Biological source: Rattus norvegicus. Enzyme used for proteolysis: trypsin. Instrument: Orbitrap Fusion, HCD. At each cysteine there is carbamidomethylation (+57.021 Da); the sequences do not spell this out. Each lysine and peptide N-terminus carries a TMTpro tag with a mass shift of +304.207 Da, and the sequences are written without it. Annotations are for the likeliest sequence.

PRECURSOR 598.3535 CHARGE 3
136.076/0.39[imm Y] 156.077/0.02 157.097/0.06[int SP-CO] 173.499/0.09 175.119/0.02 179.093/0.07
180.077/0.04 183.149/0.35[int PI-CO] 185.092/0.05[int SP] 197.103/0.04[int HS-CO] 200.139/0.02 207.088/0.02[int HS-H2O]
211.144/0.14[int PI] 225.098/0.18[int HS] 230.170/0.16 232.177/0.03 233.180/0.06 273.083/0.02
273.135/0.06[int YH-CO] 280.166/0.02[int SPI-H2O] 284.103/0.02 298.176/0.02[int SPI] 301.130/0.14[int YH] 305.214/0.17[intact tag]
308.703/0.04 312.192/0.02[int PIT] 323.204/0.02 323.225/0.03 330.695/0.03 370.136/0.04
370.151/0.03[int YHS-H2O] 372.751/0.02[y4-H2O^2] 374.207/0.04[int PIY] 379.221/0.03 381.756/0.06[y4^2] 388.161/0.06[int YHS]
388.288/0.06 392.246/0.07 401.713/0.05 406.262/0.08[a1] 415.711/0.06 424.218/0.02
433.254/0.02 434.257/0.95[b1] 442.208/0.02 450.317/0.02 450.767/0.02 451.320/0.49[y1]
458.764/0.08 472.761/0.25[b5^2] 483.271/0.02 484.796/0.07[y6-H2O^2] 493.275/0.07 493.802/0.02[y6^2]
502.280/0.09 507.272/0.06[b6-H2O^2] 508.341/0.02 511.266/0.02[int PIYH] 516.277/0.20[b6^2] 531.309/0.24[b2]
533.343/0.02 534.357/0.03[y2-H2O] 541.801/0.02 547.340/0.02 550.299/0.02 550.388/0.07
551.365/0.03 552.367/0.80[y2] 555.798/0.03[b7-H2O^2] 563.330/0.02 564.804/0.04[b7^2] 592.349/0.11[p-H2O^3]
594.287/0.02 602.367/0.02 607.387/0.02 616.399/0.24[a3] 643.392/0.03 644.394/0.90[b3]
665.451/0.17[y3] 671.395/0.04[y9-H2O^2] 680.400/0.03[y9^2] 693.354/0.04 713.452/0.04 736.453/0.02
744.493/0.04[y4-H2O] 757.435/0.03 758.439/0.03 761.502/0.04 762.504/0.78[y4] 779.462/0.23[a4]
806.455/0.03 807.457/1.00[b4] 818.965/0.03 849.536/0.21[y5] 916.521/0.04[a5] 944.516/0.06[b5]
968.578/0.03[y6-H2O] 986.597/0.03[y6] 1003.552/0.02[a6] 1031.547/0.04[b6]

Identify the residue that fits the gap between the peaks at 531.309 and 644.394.
A residue mass of 113.084, that of leucine or isoleucine (L/I), matches the observed gap of 113.085.

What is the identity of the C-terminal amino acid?
Lysine, written K.

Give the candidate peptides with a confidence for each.
EPIYHSPITK (99%)

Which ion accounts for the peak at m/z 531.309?
m/z 531.309 corresponds to b2, i.e. the first 2 residues (EP), charge 1+.